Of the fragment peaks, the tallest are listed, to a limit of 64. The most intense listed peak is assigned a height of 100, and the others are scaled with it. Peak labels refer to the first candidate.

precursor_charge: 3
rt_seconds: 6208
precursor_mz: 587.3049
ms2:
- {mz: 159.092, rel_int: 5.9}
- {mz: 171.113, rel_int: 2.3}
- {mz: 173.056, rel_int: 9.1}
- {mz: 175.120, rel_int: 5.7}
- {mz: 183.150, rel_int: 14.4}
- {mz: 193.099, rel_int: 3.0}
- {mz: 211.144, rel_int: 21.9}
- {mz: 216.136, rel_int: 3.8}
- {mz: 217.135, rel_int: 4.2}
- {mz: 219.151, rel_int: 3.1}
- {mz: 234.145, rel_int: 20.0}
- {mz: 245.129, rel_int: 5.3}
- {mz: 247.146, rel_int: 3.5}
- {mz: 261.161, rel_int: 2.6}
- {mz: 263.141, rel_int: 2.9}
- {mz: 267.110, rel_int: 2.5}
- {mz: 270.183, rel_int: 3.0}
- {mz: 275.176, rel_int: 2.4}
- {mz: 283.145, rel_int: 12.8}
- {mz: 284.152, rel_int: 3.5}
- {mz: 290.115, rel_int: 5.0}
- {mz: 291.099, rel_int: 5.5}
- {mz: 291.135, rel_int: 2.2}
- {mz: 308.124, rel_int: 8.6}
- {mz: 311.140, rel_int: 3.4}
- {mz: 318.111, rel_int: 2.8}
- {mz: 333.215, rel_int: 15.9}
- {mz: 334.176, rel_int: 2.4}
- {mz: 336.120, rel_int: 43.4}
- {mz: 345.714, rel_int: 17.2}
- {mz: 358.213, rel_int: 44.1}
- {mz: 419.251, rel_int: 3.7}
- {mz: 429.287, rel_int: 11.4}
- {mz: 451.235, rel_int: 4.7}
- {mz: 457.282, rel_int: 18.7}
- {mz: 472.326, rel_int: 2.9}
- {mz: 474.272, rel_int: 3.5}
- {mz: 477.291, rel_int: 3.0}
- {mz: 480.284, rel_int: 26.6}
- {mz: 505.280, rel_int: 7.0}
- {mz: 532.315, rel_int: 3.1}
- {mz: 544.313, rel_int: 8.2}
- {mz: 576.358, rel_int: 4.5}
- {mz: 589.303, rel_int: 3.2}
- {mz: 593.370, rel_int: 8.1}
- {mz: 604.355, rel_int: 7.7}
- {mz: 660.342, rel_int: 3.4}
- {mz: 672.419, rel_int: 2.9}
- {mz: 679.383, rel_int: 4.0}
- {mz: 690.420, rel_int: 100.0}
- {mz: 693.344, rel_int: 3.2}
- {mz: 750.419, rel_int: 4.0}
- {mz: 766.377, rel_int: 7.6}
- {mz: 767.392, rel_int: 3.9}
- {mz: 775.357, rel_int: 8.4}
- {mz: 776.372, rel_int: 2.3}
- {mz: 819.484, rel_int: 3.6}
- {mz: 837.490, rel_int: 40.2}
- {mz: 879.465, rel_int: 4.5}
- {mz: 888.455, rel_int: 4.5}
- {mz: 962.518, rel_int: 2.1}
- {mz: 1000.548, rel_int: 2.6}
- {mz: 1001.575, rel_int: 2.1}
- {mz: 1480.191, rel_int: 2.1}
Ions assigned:
mz,ion
175.12,y1+ +R
474.27,y4+ +EGI
589.30,y5+ +D
660.34,y6+ +A
775.36,y7+ +D
888.46,y8+ +L
171.11,b2+ +GL
270.18,b3+ +V
159.09,imm(W)
Rank 1: GLVWETSVLDADEGIR - 90%
Modifications: none
Chemical formula: C77H122N20O27
Monoisotopic mass: 1758.8788 Da
Backbone bonds with an ion: 8 of 15
Protein: Citrate synthase (101737646, A0A8R1WJA5)
Residues: 79-94
Taxon: Bombyx mori
Residues the ladder does not order: G1-L2, W4-V8, E13-I15
Likely also present: DGYFPIFVSK, 2+, precursor 586.80. Ions: b2+ 173.06, y2+ 234.15, y3+ 333.22, b3+ 336.12, y4+ 480.28, y5+ 593.37, y6+ 690.42, y7+ 837.49

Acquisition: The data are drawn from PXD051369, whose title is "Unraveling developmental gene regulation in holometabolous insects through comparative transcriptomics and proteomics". Species of origin: Bombyx mori. Recorded for this sample: material: whole animal; time: pupa, day 3 post-pupation; stage: pupa. Digest: trypsin. The instrument in this experiment was Orbitrap Exploris 480; ions were fragmented by HCD.